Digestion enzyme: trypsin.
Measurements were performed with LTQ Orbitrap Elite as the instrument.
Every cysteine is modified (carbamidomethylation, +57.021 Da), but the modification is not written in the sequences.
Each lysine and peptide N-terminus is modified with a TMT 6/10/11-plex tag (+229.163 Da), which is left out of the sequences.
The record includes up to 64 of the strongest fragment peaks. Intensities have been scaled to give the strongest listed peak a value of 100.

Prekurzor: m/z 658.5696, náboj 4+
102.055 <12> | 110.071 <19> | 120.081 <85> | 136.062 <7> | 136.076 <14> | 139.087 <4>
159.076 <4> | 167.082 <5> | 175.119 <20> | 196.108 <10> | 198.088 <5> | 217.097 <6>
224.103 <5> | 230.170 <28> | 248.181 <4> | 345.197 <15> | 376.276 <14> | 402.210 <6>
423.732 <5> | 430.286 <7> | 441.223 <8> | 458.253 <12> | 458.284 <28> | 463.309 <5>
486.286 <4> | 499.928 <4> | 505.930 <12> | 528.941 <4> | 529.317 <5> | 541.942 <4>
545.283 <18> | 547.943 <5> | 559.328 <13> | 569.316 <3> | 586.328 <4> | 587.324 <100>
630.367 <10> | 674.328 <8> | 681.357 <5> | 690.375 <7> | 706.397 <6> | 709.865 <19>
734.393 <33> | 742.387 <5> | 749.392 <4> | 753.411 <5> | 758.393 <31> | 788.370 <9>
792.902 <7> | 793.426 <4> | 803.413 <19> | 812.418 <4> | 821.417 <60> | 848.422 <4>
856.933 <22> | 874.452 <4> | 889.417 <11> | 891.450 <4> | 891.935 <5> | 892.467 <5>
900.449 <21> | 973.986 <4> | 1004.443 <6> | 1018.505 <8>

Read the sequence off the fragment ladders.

Precursor (4+) at m/z 658.5696: neutral mass 2630.249 Da.

For the y series, read from the C-terminus and start from water plus a proton (19.018):
y1 175.119: +156.101 = R
y3 458.253: +283.134 = possibly P + W
y4 545.283: +87.030 = S
y5 674.328: +129.045 = E
y6 788.370: +114.042 = N
y7 889.417: +101.047 = T
y8 1004.443: +115.026 = D
From the end of the y ladder to the whole peptide (MH+): 1626.81 = a gap, left open

The b ladder begins at 1.007 (a proton) and is read from the N-terminus:
b1 345.197: +344.190 = D with the terminal +229.16
b2 458.284: +113.087 = L/I
b3 587.324: +129.040 = E
b4 734.393: +147.069 = F
b5 821.417: +87.024 = S
b6 892.467: +71.050 = A

Joining the ladders at b 892.467 and y 1004.443: 735.35 = a gap, left open

Partial sequence: DLEFSA(735.35 Da)DTNES(283.134 Da)R. L = Leu or Ile.

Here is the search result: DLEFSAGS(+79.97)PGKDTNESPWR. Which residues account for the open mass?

GS(+79.97)PGK(+229.16) accounts for the 735.35 gap (calc. 735.352).
PW accounts for the 283.134 gap (calc. 283.132).
Whole peptide: calculated 2630.242 Da, measured 2630.249.

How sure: 0.99
Labelled peaks: 102.055 = immonium E | 120.081 = immonium F | 159.076 = internal SA | 175.119 = y(1) | 230.170 = whole tag | 345.197 = b(1) | 430.286 = a(2) | 441.223 = y(3)-NH3 | 458.253 = y(3) | 458.284 = b(2) | 505.930 = y(11) 3+ | 545.283 = y(4) | 559.328 = a(3) | 569.316 = b(3)-H2O | 587.324 = b(3) | 674.328 = y(5) | 681.357 = y(9) 2+ | 706.397 = a(4) | 709.865 = y(10) 2+ | 734.393 = b(4) | 749.392 = y(11)-H2O 2+ | 758.393 = y(11) 2+ | 788.370 = y(6) | 792.902 = y(12)-H3PO4 2+ | 793.426 = a(5) | 803.413 = b(5)-H2O | 821.417 = b(5) | 856.933 = y(14)-H3PO4 2+ | 874.452 = b(6)-H2O | 889.417 = y(7) | 892.467 = b(6) | 900.449 = y(15)-H3PO4 2+ | 973.986 = y(16)-H3PO4 2+ | 1004.443 = y(8) | 1018.505 = b(8)-H3PO4